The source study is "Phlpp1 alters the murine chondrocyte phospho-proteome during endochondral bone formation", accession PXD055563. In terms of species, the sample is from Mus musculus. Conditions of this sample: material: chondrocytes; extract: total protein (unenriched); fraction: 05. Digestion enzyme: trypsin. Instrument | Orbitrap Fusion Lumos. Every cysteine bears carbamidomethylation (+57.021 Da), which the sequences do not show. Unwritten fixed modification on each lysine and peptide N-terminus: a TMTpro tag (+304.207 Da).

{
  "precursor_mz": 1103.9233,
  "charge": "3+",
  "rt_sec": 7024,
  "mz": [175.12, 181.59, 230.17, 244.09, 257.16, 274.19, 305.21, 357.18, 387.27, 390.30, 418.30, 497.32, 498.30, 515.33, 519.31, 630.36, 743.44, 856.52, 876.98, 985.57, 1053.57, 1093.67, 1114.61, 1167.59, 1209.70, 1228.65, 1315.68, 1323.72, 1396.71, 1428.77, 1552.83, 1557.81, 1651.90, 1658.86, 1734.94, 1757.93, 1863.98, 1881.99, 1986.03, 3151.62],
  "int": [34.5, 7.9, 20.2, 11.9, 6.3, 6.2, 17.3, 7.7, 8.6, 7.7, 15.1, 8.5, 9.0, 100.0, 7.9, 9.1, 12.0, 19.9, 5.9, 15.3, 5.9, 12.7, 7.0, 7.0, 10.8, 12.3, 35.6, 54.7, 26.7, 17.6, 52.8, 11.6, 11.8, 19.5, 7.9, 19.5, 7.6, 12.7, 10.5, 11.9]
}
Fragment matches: 175.12 y1; 244.09 int. NE; 257.16 y2-17; 274.19 y2; 305.21 whole tag; 357.18 int. LDQ; 387.27 y3; 390.30 a1; 418.30 b1; 497.32 y4-18; 498.30 y4-17; 515.33 y4; 630.36 y5; 743.44 y6; 856.52 y7; 876.98 b10^2+; 985.57 y8; 1114.61 y9; 1209.70 b5; 1228.65 y10; 1315.68 y11; 1428.77 y12; 1552.83 b8; 1557.81 y13; 1651.90 b9; 1658.86 y14; 1734.94 b10-18; 1757.93 y15; 1863.98 b11-18; 1881.99 b11; 1986.03 y17
Top candidate: LEDKDDLDVTELSNEELLDQLVR (high)
Molecular formula: C130[13C]14H239N31[15N]4O52; Theoretical neutral mass: 3308.7484 Da; Share of listed intensity explained: 77%; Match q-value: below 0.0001; Protein match: Lamina-associated polypeptide 2, isoforms alpha/zeta (Tmpo, Q61033); Taxon: Mus musculus; Observed mass: 3308.748 Da; Stretches of unproven order: E2-D5, L7-D8